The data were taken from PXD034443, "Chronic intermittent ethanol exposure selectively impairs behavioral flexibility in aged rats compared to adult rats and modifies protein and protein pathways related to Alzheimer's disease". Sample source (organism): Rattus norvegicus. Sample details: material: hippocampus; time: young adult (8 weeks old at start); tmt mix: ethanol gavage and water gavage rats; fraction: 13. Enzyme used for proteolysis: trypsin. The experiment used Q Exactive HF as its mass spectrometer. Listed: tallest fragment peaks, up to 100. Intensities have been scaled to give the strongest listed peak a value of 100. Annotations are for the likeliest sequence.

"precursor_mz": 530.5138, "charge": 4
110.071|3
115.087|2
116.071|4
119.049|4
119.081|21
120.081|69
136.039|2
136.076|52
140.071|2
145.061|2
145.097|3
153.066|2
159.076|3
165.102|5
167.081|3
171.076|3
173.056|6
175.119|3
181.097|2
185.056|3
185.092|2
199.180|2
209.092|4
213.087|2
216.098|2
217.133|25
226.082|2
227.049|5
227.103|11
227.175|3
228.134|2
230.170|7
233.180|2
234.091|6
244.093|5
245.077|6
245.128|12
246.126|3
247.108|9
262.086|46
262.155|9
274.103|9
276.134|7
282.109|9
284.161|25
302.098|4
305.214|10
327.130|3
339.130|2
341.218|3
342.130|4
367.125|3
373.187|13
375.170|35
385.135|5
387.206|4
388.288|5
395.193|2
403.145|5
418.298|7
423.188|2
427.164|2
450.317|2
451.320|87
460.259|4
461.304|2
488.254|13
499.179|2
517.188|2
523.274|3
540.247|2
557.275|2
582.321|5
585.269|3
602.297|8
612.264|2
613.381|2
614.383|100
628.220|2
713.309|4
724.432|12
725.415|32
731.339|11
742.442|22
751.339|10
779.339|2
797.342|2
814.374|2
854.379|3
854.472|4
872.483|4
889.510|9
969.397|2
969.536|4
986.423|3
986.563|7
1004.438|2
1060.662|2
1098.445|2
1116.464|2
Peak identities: y1+ +K(tmtpro) (451.320), y2+ +Y (614.383), y3+ +Q (742.442), y4+ +F (889.510), y5+ +P (986.563), b2+ +TC(cam) (262.086), b3+ +L (375.170), b4+ +L (488.254), b5+ +N (602.297), b6+ +E (731.339), b9+ +TGD (1004.438), y3-H2O+ (724.432), y3-NH3+ (725.415), y4-NH3+ (872.483), y5-NH3+ (969.536), b5-NH3+ (585.269), b7-H2O+ (814.374), b9-H2O+ (986.423), a2+ (234.091), a4+ (460.259), int GD-CO (145.061), int TG (159.076), int GD (173.056), int LL-CO (199.180), int EP-H2O (209.092), int NE-CO (216.098), int PF-CO (217.133), int NE-H2O (226.082), int EP (227.103), int LL (227.175), int LN (228.134), int NE (244.093), int DE (245.077), int PF (245.128), int TGD (274.103), int FQ (276.134), int GDE (302.098), int LLN (341.218), int DEP (342.130), int PFQ (373.187), int C(cam)LL (387.206), int ETGD (403.145), imm F (120.081), imm Y (136.076), intact tag (305.214)
Ranked matches:
1) TC(cam)LLNETGDEPFQYK(tmtpro), 99%
PTMs: carbamidomethylation on C2 and a TMTpro tag on K15; Formula: C87[13C]7H144N20[15N]2O31S; Monoisotopic mass: 2118.0264 Da; Intensity explained: 75%; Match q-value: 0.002; Organism: Rattus norvegicus; Neutral mass: 2118.026 Da; Order not shown by the fragments: T1-C2, T7-D9